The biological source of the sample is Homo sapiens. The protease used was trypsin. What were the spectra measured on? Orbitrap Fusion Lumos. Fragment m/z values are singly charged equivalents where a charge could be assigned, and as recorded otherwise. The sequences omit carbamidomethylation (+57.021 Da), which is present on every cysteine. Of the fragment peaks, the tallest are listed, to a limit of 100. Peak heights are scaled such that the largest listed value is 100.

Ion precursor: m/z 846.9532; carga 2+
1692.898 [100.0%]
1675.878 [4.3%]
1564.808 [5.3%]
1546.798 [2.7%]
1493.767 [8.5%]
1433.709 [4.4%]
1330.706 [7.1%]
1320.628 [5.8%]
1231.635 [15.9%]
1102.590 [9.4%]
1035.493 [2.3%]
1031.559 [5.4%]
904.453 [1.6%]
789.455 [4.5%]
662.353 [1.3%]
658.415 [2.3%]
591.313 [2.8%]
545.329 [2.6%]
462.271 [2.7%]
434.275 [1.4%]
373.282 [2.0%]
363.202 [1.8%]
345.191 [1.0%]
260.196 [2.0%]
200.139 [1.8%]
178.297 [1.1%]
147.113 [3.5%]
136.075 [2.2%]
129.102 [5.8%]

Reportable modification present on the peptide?
No.

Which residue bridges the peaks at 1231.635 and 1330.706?
That is a gap of 99.071, so it matches valine (V) (residue mass 99.068).

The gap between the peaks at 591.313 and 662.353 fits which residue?
Spacing 71.040 -> alanine (A), residue mass 71.037.

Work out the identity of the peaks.
y1-H2O at 129.10, Imm-Y at 136.08, y1 at 147.11, b2 at 200.14, y2 at 260.20, b3-H2O at 345.19, b3 at 363.20, y3 at 373.28, a4 at 434.28, b4 at 462.27, y5 at 545.33, b5 at 591.31, y6 at 658.42, b6 at 662.35, y7 at 789.46, b8 at 904.45, y9 at 1031.56, b9 at 1035.49, y10 at 1102.59, y11 at 1231.64, b12 at 1320.63, y12 at 1330.71, b13 at 1433.71, y13 at 1493.77, b14 at 1546.80, y14 at 1564.81, parent at 1692.90

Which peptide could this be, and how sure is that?
- KAYVEANQMLGDLIK	99%

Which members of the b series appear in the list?
b2, b3, b4, b5, b6, b8, b9, b12, b13 and b14.

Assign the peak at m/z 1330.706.
m/z 1330.706, ion y12, the last 12 residues (VEANQMLGDLIK), charge 1+.

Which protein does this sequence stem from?
Pyruvate carboxylase, mitochondrial (PC, P11498), residues 892 to 906.